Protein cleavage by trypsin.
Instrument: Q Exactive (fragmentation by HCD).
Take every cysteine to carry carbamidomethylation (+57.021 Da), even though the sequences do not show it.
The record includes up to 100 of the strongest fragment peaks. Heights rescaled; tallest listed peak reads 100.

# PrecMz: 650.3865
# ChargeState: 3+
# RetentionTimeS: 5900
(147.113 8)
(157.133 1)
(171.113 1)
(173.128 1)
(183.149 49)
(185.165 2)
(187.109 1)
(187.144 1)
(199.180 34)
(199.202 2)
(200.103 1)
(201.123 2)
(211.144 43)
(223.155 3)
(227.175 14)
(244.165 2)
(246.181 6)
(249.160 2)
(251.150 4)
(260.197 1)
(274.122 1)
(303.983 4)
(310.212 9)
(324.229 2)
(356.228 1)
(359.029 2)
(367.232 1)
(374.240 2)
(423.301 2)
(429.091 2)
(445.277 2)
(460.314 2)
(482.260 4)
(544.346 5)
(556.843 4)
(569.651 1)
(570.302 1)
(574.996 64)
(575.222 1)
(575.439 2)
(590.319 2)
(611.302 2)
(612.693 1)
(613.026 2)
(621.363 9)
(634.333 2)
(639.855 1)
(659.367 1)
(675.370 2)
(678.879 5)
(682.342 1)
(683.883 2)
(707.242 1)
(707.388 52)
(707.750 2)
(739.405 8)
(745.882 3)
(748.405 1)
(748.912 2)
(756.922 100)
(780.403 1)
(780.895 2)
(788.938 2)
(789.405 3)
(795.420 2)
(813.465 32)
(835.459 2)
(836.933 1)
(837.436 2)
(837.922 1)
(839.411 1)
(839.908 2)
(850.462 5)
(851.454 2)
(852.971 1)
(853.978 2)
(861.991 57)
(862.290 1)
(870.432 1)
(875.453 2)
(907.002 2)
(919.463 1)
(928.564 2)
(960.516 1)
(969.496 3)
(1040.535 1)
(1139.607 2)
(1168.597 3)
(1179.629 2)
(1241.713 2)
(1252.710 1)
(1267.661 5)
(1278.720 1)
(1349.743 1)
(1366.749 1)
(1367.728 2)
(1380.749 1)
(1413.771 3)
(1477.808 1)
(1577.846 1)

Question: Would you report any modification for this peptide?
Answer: Nope.

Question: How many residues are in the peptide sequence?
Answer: 18 amino acid residues.

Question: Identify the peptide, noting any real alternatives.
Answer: LLPLVGDEALIRDVAQVK
How sure: very strong

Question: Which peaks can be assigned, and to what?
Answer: 147.113 y1 | 246.181 y2 | 374.240 y3 | 445.277 y4 | 544.346 y5 | 659.367 y6 | 928.564 y8 | 556.843 y10(2+) | 1241.713 y11 | 621.363 y11(2+) | 678.879 y12(2+) | 1413.771 y13 | 707.388 y13(2+) | 756.922 y14(2+) | 813.465 y15(2+) | 861.991 y16(2+) | 574.996 y16(3+) | 612.693 y17(3+) | 227.175 b2 | 324.229 b3 | 356.228 y3-H2O | 748.405 y14-NH3(2+) | 199.180 a2 | 171.113 int(VA) | 183.149 int(LP-CO) | 200.103 int(AQ) | 211.144 int(LP) | 310.212 int(PLV) | 367.232 int(PLVG) | 482.260 int(PLVGD) | 611.302 int(PLVGDE) | 613.026 y17(3+) isotope | 748.912 y14-NH3(2+) isotope